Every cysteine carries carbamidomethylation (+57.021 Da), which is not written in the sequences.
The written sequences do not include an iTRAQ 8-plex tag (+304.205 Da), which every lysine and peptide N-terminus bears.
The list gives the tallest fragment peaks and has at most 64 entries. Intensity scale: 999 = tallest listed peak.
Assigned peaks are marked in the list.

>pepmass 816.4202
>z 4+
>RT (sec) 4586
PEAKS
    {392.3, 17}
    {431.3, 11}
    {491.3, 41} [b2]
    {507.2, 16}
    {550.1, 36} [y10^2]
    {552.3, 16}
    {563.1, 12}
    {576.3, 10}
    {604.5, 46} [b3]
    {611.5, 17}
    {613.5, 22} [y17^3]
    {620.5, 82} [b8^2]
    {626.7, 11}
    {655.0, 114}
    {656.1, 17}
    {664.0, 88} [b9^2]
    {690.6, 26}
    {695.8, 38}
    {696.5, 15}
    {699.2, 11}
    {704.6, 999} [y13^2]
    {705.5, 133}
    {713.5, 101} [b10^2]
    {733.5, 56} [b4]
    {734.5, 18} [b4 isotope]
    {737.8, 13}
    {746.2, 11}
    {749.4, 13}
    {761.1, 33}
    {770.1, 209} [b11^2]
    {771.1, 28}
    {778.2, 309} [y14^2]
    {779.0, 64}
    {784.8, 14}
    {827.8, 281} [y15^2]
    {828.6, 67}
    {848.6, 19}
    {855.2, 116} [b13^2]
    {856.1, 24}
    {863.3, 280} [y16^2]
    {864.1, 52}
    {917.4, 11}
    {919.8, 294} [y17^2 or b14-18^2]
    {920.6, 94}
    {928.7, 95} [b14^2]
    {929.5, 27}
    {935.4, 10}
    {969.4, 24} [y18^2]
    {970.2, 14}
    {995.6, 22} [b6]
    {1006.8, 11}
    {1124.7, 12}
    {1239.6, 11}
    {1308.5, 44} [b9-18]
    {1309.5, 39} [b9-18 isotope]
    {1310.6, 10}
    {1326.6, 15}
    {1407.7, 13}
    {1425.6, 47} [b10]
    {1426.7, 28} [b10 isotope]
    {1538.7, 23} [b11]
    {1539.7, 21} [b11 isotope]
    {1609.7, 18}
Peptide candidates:
1. SVLEDM[Oxidation]EDSVLAVM[Oxidation]PPDIAAEAQALRR, probability 0.99
Modified residues: oxidation on M6 and oxidation on M14 | Error: -0.3 ppm | Explained intensity: 76% | Order taken from the database: S1-V2, D5-M6, E7-D8, P15-D17, I18-R27

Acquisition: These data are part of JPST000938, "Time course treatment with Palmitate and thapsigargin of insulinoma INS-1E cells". The biological material was derived from Rattus rattus. The digestion used trypsin. Tandem mass spectra were obtained on LTQ Orbitrap Velos by means of CID fragmentation. Fragment masses are of low resolution, good to about 0.5 m/z.